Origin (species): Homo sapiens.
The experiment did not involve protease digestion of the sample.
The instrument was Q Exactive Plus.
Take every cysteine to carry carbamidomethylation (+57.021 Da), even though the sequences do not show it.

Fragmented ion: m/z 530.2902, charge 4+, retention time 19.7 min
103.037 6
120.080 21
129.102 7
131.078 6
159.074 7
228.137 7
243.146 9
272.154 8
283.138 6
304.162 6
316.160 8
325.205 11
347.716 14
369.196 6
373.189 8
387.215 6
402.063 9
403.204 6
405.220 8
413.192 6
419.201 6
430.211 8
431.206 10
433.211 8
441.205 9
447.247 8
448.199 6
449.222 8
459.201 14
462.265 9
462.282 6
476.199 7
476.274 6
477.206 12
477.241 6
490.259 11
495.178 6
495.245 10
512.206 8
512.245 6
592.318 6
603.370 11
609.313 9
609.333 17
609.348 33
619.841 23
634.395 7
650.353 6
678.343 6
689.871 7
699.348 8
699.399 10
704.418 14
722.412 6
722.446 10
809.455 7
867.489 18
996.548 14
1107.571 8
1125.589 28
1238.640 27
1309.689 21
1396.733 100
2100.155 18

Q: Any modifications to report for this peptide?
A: No reportable modification.

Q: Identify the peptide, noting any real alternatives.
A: FKVSFLSALEEYTKKLNT
How sure: 0.99
Other contenders: none

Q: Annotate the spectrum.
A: 120.080 immonium F; 159.074 internal SA; 462.265 b4; 490.259 y8-NH3 2+; 592.318 b5-NH3; 603.370 y5; 609.333 b5; 619.841 y10 2+; 689.871 y12-H2O 2+; 699.348 b12-NH3 2+; 704.418 y6; 722.412 b6; 809.455 b7; 867.489 y7; 996.548 y8; 1107.571 y9-H2O; 1125.589 y9; 1238.640 y10; 1309.689 y11; 1396.733 y12

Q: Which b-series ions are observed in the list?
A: b4, b5, b6 and b7.

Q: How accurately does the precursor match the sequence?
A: Since the calculated m/z is 530.2925, the error works out to -4.3 ppm.